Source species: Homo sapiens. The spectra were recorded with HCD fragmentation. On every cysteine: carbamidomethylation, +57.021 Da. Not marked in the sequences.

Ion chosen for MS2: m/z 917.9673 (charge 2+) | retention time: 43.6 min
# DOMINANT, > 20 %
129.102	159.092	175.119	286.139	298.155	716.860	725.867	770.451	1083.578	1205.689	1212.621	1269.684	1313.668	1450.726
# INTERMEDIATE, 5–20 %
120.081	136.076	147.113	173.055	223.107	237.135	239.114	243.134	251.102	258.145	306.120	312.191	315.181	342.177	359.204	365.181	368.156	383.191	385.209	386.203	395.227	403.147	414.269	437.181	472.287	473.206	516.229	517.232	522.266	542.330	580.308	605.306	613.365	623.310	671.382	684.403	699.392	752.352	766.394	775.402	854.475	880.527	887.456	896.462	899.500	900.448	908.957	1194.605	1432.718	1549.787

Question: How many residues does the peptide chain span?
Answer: 16 amino acid residues.

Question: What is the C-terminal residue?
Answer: R = arginine.

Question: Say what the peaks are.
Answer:
m/z 175.119: y1
m/z 359.204: y3
m/z 472.287: y4
m/z 671.382: y6
m/z 770.451: y7
m/z 1083.578: y10
m/z 1212.621: y11
m/z 1313.668: y12
m/z 1450.726: y13
m/z 725.867: y13 2+
m/z 1549.787: y14
m/z 775.402: y14 2+
m/z 173.055: b1
m/z 286.139: b2
m/z 385.209: b3
m/z 522.266: b4
m/z 623.310: b5
m/z 752.352: b6
m/z 342.177: y3-NH3
m/z 1194.605: y11-H2O
m/z 1432.718: y13-H2O
m/z 716.860: y13-H2O 2+
m/z 766.394: y14-H2O 2+
m/z 605.306: b5-H2O
m/z 258.145: a2
m/z 908.957: parent-H2O 2+
m/z 237.135: int. VH
m/z 239.114: int. HT
m/z 368.156: int. HTE

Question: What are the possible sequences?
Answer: [Carbamyl]-ELVHTEPTDVAQLPSR
Posterior probability: 0.99

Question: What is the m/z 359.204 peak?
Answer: That's y3 at m/z 359.204, in other words the last 3 residues (PSR), charge 1+.

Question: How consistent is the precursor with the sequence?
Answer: The error is -1.1 ppm relative to the theoretical m/z of 917.9683.